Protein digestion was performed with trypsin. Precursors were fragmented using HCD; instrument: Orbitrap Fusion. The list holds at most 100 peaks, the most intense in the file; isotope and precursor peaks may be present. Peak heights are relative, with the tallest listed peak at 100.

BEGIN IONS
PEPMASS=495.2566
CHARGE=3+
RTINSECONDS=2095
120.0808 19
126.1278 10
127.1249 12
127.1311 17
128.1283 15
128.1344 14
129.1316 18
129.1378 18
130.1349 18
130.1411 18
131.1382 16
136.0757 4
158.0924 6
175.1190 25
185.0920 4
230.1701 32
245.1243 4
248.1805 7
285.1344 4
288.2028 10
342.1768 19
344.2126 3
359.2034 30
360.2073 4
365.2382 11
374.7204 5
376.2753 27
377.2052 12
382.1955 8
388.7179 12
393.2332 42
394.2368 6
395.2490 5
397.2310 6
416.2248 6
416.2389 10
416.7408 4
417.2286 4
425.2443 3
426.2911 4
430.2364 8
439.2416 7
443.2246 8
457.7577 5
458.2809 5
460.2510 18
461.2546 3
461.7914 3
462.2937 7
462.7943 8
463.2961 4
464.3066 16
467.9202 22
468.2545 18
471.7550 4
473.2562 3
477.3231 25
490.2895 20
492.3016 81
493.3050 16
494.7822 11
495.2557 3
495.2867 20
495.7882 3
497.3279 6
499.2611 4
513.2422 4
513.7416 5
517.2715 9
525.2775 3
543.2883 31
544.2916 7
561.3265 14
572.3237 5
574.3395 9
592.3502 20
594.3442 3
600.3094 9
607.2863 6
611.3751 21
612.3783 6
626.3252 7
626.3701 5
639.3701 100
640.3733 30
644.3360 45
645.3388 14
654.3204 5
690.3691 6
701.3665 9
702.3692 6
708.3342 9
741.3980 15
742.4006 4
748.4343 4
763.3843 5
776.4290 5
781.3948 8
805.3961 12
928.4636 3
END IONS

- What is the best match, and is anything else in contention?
  (tmt)-YVFHTM(ox)TPSR (0.99)

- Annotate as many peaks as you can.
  [(120.08, "F immonium"), (126.13, "reporter ion"), (127.12, "reporter ion"), (127.13, "reporter ion"), (128.13, "reporter ion"), (128.13, "reporter ion"), (129.13, "reporter ion"), (129.14, "reporter ion"), (130.13, "reporter ion"), (130.14, "reporter ion"), (131.14, "reporter ion"), (136.08, "Y immonium"), (158.09, "y1-NH3"), (175.12, "y1"), (185.09, "int. PS"), (230.17, "tag ion"), (245.12, "y2-NH3"), (285.13, "int. FH"), (342.18, "y3-NH3"), (359.20, "y3"), (360.21, "y3 isotope"), (365.24, "a1"), (388.72, "b4 2+"), (393.23, "b1"), (394.24, "b1 isotope"), (430.24, "b5-H2O 2+"), (439.24, "b5 2+"), (443.22, "y4-NH3"), (460.25, "y4"), (461.25, "y4 isotope"), (464.31, "a2"), (492.30, "b2"), (493.31, "b2 isotope"), (495.26, "precursor 3+"), (543.29, "y5-CH4SO"), (544.29, "y5-CH4SO isotope"), (607.29, "y5"), (611.38, "a3"), (612.38, "a3 isotope"), (639.37, "b3"), (640.37, "b3 isotope"), (644.34, "y6-CH4SO"), (645.34, "y6-CH4SO isotope"), (708.33, "y6"), (748.43, "a4"), (776.43, "b4"), (781.39, "y7-CH4SO"), (928.46, "y8-CH4SO")]

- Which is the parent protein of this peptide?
  Integrin alpha-PS2 (if, P12080), residues 151 to 160.

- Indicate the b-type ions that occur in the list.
  b1, b2, b3, b4 and b5.